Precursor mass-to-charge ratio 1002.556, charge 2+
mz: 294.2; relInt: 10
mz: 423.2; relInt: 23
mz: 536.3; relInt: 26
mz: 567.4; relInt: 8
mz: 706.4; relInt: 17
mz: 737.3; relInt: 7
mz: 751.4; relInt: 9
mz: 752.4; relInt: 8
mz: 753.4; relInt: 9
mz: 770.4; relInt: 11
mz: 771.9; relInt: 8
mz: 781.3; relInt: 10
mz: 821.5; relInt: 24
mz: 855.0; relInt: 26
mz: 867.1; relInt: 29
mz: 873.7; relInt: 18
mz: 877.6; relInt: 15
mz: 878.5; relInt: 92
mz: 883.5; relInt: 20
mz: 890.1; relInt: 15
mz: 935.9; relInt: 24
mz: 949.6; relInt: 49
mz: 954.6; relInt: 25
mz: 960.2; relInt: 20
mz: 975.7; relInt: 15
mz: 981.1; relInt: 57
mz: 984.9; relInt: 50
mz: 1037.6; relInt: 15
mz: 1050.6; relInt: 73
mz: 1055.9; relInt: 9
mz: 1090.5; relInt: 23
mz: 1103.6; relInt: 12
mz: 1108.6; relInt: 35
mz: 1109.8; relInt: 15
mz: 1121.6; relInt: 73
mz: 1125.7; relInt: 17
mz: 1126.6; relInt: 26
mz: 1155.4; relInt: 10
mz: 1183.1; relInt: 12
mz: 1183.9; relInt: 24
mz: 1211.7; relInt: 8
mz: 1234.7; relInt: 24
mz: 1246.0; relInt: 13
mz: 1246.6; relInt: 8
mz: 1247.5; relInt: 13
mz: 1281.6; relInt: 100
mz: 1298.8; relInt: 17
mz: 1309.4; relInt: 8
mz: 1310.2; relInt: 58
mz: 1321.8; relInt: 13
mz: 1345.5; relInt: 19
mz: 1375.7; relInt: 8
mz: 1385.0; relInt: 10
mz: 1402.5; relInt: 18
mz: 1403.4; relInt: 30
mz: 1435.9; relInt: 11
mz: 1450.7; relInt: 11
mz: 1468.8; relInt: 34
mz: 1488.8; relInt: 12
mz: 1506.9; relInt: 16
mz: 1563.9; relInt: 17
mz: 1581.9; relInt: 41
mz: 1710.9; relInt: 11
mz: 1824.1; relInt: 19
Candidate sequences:
- AAELIANSLATAGDGLIELR[Label:13C(6)]	firm, 99%
PTMs: a heavy SILAC label on R20
Molecular formula: C80[13C]6H148N24O30
Calculated monoisotopic mass: 2003.0994 Da
Intensity explained: 59%
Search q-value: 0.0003
Protein's organism: Homo sapiens
Neutral mass: 2003.097 Da
Peak assignments:
mz,ion
294.2,y2
423.2,y3
536.3,y4
706.4,y6
753.4,b8-NH3
770.4,b8
821.5,y7
867.1,y17^2
878.5,y8
883.5,b9
949.6,y9
954.6,b10
1037.6,b11-H2O
1050.6,y10
1103.6,y11-H2O
1108.6,b12-H2O
1121.6,y11
1126.6,b12
1234.7,y12
1281.6,b14-NH3
1321.8,y13
1435.9,y14
1450.7,b16-H2O
1468.8,b16
1488.8,y15-H2O
1506.9,y15
1563.9,b17-H2O
1581.9,b17
1710.9,b18
1824.1,b19

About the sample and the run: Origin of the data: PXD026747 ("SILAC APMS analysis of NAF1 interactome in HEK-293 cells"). Organism(s): Homo sapiens. Sample conditions: strain: Flp-In T-REx 293; material: cells; time: 3 h induction. The protease here was trypsin. These spectra were measured on LTQ Orbitrap Elite. Expect fragment mass errors of up to 0.5 m/z.